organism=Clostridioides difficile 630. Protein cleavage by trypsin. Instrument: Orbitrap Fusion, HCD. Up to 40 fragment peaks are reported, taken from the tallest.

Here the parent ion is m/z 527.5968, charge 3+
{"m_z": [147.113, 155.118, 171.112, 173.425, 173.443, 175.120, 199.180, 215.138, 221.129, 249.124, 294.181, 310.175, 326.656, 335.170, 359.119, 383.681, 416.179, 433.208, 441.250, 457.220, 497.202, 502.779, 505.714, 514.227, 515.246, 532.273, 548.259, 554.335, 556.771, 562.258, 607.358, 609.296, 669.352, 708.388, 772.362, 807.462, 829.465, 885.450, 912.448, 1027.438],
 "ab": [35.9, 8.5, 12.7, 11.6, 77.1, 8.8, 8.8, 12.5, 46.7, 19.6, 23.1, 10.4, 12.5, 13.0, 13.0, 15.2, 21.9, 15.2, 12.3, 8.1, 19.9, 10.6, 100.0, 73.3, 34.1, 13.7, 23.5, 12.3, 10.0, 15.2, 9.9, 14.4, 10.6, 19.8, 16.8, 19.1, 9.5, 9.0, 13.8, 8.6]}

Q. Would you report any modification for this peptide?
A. Yes, the peptide carries an acetaldehyde adduct on the N-terminus.

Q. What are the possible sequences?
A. (+26)-KYDVHNEDIFFK, 90%

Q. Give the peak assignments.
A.
147.113	y1
155.118	b1
221.129	y3++
294.181	y2
326.656	b5-NH3++
335.170	b5++
359.119	internal NED
383.681	b6-NH3++
416.179	b3-NH3
433.208	b3
441.250	y3
505.714	b8-NH3++
514.227	b8++
515.246	b4-NH3
532.273	b4
554.335	y4
562.258	b9-NH3++
669.352	y5
912.448	y7
1027.438	b8

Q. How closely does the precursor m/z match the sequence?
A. Calculated m/z: 527.5963; error: +0.9 ppm.

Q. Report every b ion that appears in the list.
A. b1, b3, b4, b5 and b8.